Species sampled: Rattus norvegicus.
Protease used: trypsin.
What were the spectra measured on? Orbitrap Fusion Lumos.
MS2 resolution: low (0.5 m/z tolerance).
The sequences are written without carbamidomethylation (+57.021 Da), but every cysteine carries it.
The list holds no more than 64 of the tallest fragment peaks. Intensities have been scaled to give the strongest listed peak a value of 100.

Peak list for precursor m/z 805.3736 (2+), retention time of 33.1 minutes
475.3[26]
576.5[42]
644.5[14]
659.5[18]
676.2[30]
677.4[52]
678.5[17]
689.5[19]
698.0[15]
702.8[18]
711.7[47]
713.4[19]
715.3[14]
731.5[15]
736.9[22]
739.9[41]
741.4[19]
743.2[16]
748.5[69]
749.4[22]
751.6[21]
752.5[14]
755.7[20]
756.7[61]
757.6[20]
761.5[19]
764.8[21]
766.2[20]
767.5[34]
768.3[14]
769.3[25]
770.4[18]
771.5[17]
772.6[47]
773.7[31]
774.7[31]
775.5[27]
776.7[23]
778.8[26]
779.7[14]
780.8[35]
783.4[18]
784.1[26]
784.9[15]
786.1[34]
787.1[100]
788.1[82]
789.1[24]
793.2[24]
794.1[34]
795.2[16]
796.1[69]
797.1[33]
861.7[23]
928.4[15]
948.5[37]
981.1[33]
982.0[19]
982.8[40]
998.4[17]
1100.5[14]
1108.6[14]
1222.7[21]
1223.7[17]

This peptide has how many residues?
It has 14 residues.

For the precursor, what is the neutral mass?
The expression (m/z − 1.00728) × 2 evaluates to 1608.733 Da.

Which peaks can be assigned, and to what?
mz,ion
475.3,y3
576.5,y4
677.4,y5
678.5,y5 13C
711.7,y12 2+
748.5,y6
796.1,prec-H2O 2+
861.7,y7
948.5,y8
1108.6,y9
1222.7,y10
1223.7,y10 13C

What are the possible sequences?
TSAQNCSLATTWNR 0.99